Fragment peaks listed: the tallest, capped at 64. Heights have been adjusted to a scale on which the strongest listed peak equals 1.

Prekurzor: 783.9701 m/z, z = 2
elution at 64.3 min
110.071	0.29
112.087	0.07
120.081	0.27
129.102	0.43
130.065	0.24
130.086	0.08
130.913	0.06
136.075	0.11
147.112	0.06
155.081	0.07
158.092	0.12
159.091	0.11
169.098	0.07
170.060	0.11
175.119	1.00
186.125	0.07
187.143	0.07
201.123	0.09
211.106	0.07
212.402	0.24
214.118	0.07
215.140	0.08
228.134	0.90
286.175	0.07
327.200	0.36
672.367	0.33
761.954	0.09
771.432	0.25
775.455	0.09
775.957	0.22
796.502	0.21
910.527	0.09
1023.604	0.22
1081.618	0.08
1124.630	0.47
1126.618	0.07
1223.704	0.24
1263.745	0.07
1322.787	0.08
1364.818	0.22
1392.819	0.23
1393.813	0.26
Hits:
- LNVVTLRVPSLAER | highly likely, 90%
Elemental formula: C69H123N21O20
Monoisotopic mass: 1565.9253 Da
Precursor error: +0.2 ppm
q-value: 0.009
Measured neutral mass: 1565.926 Da
Explained peaks: Imm-R-NH3 at 112.087, y1-NH3 at 158.092, y1 at 175.119, internal NV-CO at 186.125, internal TL-CO at 187.143, internal VT at 201.123, b2-NH3 at 211.106, internal NV at 214.118, internal TL at 215.140, b2 at 228.134, b3 at 327.200, y6 at 672.367, y7 at 771.432, prec-NH3²⁺ at 775.455, b7 at 796.502, y11-NH3 at 1223.704, y12-NH3 at 1322.787, a13 at 1364.818, b13 at 1392.819, b13 M+1 at 1393.813

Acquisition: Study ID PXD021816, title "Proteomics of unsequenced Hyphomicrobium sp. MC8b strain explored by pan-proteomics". Species sampled: Hyphomicrobium sp. MC8b. Conditions of this sample: strain: MC8b; material: cells; medium: mineral minimal medium; time: exponential phase; genome: PRJEB40967. Proteolysis was carried out with trypsin. Data were collected on Q Exactive HF.